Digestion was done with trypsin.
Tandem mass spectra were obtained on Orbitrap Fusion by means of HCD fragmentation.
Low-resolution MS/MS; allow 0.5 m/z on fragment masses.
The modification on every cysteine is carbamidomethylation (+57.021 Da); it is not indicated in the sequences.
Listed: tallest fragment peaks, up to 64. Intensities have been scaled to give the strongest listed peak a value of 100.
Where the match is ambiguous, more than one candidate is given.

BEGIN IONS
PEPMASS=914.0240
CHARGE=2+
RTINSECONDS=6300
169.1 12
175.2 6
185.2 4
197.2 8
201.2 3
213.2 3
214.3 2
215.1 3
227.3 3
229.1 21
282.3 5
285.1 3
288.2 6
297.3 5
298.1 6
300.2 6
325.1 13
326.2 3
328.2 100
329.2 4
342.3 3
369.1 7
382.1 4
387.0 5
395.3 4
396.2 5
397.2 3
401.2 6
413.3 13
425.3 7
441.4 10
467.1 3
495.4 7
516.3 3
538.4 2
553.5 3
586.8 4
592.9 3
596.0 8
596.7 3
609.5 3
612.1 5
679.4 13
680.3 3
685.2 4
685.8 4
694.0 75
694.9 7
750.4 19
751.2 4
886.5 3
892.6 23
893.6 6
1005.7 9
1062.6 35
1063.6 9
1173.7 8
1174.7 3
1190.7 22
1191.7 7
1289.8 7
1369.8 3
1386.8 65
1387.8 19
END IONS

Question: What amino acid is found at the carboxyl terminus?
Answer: The residue is arginine (R).

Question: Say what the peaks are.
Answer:
y1	175.2
a2	201.2
b2	229.1
y2	288.2
a3	300.2
b3	328.2
a4	413.3
b4	441.4
y4	516.3
b5	538.4
y10²⁺	596.0
a6	609.5
y5	679.4
y5 M+1	680.3
y12²⁺	694.0
y13²⁺	750.4
y7	892.6
y7 M+1	893.6
y8	1005.7
y9	1062.6
y9 M+1	1063.6
y10-NH3	1173.7
y10-NH3 M+1	1174.7
y10	1190.7
y10 M+1	1191.7
y11	1289.8
y12-NH3	1369.8
y12	1386.8
y12 M+1	1387.8

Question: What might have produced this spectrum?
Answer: IDVLPVQGINVYDILR, 0.99

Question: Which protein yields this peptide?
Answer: Large ribosomal subunit protein uL4 (rplD, A9W4Q2), residues 172 to 187.

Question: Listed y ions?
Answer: y1, y2, y4, y5, y7, y8, y9, y10, y11, y12 and y13.